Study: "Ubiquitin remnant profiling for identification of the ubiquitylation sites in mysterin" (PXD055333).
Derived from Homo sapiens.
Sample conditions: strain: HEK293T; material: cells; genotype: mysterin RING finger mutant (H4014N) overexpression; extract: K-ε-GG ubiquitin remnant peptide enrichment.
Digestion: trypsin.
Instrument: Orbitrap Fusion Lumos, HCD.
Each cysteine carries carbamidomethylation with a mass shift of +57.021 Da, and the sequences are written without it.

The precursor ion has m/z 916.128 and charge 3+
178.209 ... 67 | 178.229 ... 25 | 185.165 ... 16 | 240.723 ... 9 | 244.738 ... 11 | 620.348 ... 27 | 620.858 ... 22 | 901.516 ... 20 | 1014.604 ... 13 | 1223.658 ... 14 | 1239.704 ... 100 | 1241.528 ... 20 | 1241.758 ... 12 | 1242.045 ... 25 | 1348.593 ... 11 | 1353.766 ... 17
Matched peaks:
185.165: a2
620.348: y9++
901.516: y6
1014.604: y7
1239.704: y9
Top hit: VLGWGGSYDDDTQLPQILEK[GG]LER
Est. probability: 60%
Neutral mass: 2745.362 Da